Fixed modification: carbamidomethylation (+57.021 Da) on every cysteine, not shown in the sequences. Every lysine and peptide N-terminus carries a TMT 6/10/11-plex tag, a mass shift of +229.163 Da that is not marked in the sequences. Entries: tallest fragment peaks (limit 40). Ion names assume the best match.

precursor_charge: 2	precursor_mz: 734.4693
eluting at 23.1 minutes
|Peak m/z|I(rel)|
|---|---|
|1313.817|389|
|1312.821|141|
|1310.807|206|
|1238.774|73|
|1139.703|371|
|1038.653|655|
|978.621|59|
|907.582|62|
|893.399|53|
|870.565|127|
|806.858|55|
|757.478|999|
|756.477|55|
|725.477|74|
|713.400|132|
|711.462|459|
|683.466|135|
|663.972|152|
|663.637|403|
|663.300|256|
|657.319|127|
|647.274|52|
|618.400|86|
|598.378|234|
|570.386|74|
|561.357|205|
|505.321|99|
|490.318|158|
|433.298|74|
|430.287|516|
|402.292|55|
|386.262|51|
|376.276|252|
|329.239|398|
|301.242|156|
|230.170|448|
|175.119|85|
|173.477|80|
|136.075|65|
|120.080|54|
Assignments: {"cleaved tag": 230.170, "a1": 301.242, "b1": 329.239, "y1": 376.276, "a2": 402.292, "b2": 430.287, "y2": 433.298, "y3": 490.318, "y4": 561.357, "a4": 570.386, "b4": 598.378, "a5": 683.466, "b5": 711.462, "y6": 757.478, "y7": 870.565, "b7": 907.582, "b8": 978.621, "y9": 1038.653, "y10": 1139.703}
Best match: VTPALPVAGGK (confidence 0.99)
Formula: C62[13C]8H120N14[15N]2O17
Monoisotopic mass: 1466.9226 Da
Intensity explained: 67%
Bonds covered: 8 of 10
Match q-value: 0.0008
Precursor neutral mass: 1466.924 Da
Order not shown by the fragments: P3-A4, P6-V7

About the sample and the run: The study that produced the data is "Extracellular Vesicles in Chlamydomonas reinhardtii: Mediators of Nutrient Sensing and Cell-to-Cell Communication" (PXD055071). Sampled organism(s): Chlamydomonas reinhardtii. The sample: material: extracellular vesicles from culture medium. The protease here was trypsin. Measured on Orbitrap Fusion (HCD).